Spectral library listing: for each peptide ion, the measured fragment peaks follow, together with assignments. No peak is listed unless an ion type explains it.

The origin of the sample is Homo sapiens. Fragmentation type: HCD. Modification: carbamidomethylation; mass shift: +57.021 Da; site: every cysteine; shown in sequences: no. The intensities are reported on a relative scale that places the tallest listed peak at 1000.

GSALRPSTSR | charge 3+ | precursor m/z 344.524
m/z: 112.087 Int.: 60 (imm(R-NH3))
m/z: 117.066 Int.: 166 (a2+)
m/z: 127.050 Int.: 33 (b2-H2O+)
m/z: 131.081 Int.: 135 (SA-CO internal)
m/z: 145.061 Int.: 124 (b2+)
m/z: 157.133 Int.: 63 (AL-CO internal)
m/z: 158.092 Int.: 37 (y1-NH3+)
m/z: 159.076 Int.: 36 (SA internal)
m/z: 175.119 Int.: 98 (y1+)
m/z: 185.129 Int.: 30 (AL internal)
m/z: 198.088 Int.: 60 (b3-H2O+)
m/z: 262.150 Int.: 34 (y2+)
m/z: 274.145 Int.: 41 (y5++)
m/z: 338.521 Int.: 77 (p-H2O+++)
m/z: 341.229 Int.: 54 (ALR internal)
m/z: 352.195 Int.: 125 (y6++)
m/z: 408.738 Int.: 694 (y7++)
m/z: 435.251 Int.: 29 (y8-H2O++)
m/z: 435.749 Int.: 29 (y8-H2O++ isotope)
m/z: 444.256 Int.: 1000 (y8++)
m/z: 450.228 Int.: 51 (y4+)
m/z: 478.769 Int.: 29 (y9-H2O++)
m/z: 547.283 Int.: 279 (y5+)
m/z: 686.358 Int.: 39 (y6-NH3+)
Confidence in the match: 99%

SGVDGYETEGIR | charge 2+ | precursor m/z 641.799
m/z: 117.066 Int.: 51 (a2+)
m/z: 129.102 Int.: 87 (GV-CO internal)
m/z: 136.076 Int.: 118 (imm(Y))
m/z: 145.061 Int.: 205 (b2+)
m/z: 157.097 Int.: 56 (GV internal)
m/z: 175.119 Int.: 133 (y1+)
m/z: 187.108 Int.: 29 (VD-CO internal)
m/z: 215.103 Int.: 98 (VD internal)
m/z: 216.134 Int.: 50 (a3+)
m/z: 244.129 Int.: 240 (b3+)
m/z: 272.124 Int.: 86 (GVD internal)
m/z: 341.144 Int.: 48 (b4-H2O+)
m/z: 345.224 Int.: 184 (y3+)
m/z: 359.155 Int.: 145 (b4+)
m/z: 398.166 Int.: 43 (b5-H2O+)
m/z: 474.267 Int.: 89 (y4+)
m/z: 575.315 Int.: 327 (y5+)
m/z: 632.790 Int.: 44 (p-H2O++)
m/z: 686.348 Int.: 60 (y6-H2O+)
m/z: 704.356 Int.: 531 (y6+)
m/z: 867.419 Int.: 251 (y7+)
m/z: 924.441 Int.: 684 (y8+)
m/z: 1021.459 Int.: 84 (y9-H2O+)
m/z: 1039.468 Int.: 1000 (y9+)
m/z: 1138.536 Int.: 37 (y10+)
Confidence in the match: 99%

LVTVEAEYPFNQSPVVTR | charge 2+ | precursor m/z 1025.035
m/z: 173.128 Int.: 97 (VT-CO internal)
m/z: 175.118 Int.: 58 (y1+)
m/z: 183.112 Int.: 35 (VT-H2O internal)
m/z: 185.164 Int.: 113 (a2+)
m/z: 201.086 Int.: 41 (EA internal)
m/z: 201.123 Int.: 129 (VT internal)
m/z: 213.159 Int.: 151 (b2+)
m/z: 229.118 Int.: 40 (VE internal)
m/z: 276.166 Int.: 105 (y2+)
m/z: 296.196 Int.: 188 (b3-H2O+)
m/z: 300.154 Int.: 41 (VEA internal)
m/z: 314.206 Int.: 151 (b3+)
m/z: 330.127 Int.: 47 (EAE internal)
m/z: 330.164 Int.: 79 (TVE internal)
m/z: 375.234 Int.: 45 (y3+)
m/z: 395.264 Int.: 92 (b4-H2O+)
m/z: 401.201 Int.: 58 (TVEA internal)
m/z: 571.355 Int.: 131 (y5+)
m/z: 572.807 Int.: 35 (y10++)
m/z: 595.343 Int.: 44 (b6-H2O+)
m/z: 658.386 Int.: 104 (y6+)
m/z: 724.384 Int.: 47 (b7-H2O+)
m/z: 742.395 Int.: 36 (b7+)
m/z: 786.444 Int.: 51 (y7+)
m/z: 900.485 Int.: 55 (y8+)
m/z: 1047.555 Int.: 42 (y9+)
m/z: 1127.580 Int.: 47 (y10-NH3+)
m/z: 1144.607 Int.: 1000 (y10+)
m/z: 1307.671 Int.: 302 (y11+)
m/z: 1436.714 Int.: 144 (y12+)
m/z: 1507.751 Int.: 143 (y13+)
m/z: 1636.793 Int.: 103 (y14+)
Confidence in the match: 99%

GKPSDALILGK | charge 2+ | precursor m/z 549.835
m/z: 129.103 Int.: 1000 (y1-H2O+)
m/z: 130.087 Int.: 32 (y1-NH3+)
m/z: 147.114 Int.: 40 (y1+)
m/z: 157.098 Int.: 58 (PS-CO internal)
m/z: 169.099 Int.: 115 (b2-NH3+)
m/z: 185.094 Int.: 54 (PS internal)
m/z: 186.125 Int.: 293 (b2+)
m/z: 204.136 Int.: 137 (y2+)
m/z: 274.105 Int.: 28 (SDA internal)
m/z: 282.111 Int.: 47 (PSD-H2O internal)
m/z: 298.215 Int.: 40 (ALI internal)
m/z: 300.121 Int.: 162 (PSD internal)
m/z: 300.157 Int.: 42 (DAL internal)
m/z: 317.221 Int.: 160 (y3+)
m/z: 371.159 Int.: 117 (PSDA internal)
m/z: 387.190 Int.: 39 (SDAL internal)
m/z: 411.300 Int.: 21 (ALIL internal)
m/z: 430.306 Int.: 106 (y4+)
m/z: 457.275 Int.: 282 (y9++)
m/z: 484.244 Int.: 231 (PSDAL internal)
m/z: 543.392 Int.: 45 (y5+)
m/z: 597.329 Int.: 189 (PSDALI internal)
m/z: 614.430 Int.: 89 (y6+)
m/z: 729.456 Int.: 122 (y7+)
m/z: 816.489 Int.: 208 (y8+)
m/z: 895.533 Int.: 27 (b9+)
m/z: 913.543 Int.: 432 (y9+)
Confidence in the match: 99%

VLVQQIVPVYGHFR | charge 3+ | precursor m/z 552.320
m/z: 120.081 Int.: 118 (imm(F))
m/z: 136.076 Int.: 208 (imm(Y))
m/z: 169.134 Int.: 128 (VP-CO internal)
m/z: 175.119 Int.: 76 (y1+)
m/z: 185.165 Int.: 399 (a2+)
m/z: 197.129 Int.: 94 (VP internal)
m/z: 213.160 Int.: 357 (b2+)
m/z: 214.156 Int.: 73 (QI-CO internal)
m/z: 228.135 Int.: 122 (VQ internal)
m/z: 242.149 Int.: 79 (QI internal)
m/z: 257.124 Int.: 79 (QQ internal)
m/z: 263.139 Int.: 51 (VY internal)
m/z: 341.218 Int.: 59 (LVQ internal)
m/z: 356.192 Int.: 123 (VQQ internal)
m/z: 370.209 Int.: 52 (QQI internal)
m/z: 438.230 Int.: 274 (y7++)
m/z: 469.278 Int.: 77 (LVQQ internal)
m/z: 516.268 Int.: 122 (y4+)
m/z: 568.346 Int.: 109 (b5+)
m/z: 679.330 Int.: 322 (y5+)
m/z: 681.430 Int.: 61 (b6+)
m/z: 778.398 Int.: 81 (y6+)
m/z: 875.452 Int.: 1000 (y7+)
m/z: 974.524 Int.: 161 (y8+)
m/z: 1087.610 Int.: 62 (y9+)
Confidence in the match: 99%